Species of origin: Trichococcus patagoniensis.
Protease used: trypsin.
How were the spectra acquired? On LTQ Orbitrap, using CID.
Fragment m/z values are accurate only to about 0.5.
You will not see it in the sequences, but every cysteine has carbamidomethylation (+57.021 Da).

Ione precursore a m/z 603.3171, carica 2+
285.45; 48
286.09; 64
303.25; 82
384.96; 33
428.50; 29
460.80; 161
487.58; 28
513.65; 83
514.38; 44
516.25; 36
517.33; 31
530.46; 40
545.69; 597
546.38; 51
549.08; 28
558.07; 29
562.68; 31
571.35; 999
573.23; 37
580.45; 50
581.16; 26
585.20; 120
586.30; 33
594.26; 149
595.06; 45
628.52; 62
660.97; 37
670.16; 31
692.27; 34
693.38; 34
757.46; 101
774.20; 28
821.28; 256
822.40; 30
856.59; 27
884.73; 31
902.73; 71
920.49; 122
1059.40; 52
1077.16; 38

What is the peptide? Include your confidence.
DGLVEM[Oxidation]IERK (prob. 0.99)

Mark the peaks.
303.25 (y2); 692.27 (y5); 821.28 (y6); 920.49 (y7); 460.80 (y7++); 545.69 (y9++); 514.38 (b5); 774.20 (b7); 1059.40 (b9); 594.26 (precursor-H2O++); 822.40 (y6 13C)

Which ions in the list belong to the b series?
b5, b7 and b9.

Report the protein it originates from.
Fe-S cluster assembly protein SufD (C8U37_1127, A0A2T5IIV9), residues 417 to 426.